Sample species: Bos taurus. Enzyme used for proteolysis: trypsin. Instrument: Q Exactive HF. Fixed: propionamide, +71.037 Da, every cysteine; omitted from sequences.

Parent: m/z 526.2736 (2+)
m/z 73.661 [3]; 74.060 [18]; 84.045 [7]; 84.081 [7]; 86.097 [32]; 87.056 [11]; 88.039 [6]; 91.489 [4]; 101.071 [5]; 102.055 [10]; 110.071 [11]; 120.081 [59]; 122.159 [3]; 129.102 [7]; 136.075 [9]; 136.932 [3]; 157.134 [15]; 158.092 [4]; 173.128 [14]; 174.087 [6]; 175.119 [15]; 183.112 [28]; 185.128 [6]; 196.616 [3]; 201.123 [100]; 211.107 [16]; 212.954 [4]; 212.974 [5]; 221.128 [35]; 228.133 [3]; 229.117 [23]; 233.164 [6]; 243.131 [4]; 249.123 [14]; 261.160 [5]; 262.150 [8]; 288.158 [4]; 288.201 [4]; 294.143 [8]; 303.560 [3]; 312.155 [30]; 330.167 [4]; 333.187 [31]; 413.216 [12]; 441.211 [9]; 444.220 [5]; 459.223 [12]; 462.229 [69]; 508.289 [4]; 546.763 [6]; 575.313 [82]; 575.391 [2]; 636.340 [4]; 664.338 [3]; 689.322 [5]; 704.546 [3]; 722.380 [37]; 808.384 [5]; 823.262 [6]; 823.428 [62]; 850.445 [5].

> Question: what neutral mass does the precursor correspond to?
With 1.00728 as the proton mass, (m/z − 1.00728) × 2 = 1050.533 Da.

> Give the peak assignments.
imm(T) = 74.060, imm(E-H2O) = 84.045, imm(L/I) = 86.097, a1 = 102.055, imm(F) = 120.081, y1-NH3 = 158.092, y1 = 175.119, a2 = 201.123, b2-H2O = 211.107, internal TF-CO = 221.128, b2 = 229.117, internal FL-CO = 233.164, internal LE = 243.131, internal TF = 249.123, internal FL = 261.160, y2 = 262.150, y5^2 = 288.158, b3-H2O = 312.155, b3 = 330.167, y3 = 333.187, y4-H2O = 444.220, b4-H2O = 459.223, y4 = 462.229, y5 = 575.313, y6 = 722.380, y7 = 823.428

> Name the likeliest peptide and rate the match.
EVTFLEASR
P(correct): 0.99
Could also be: none found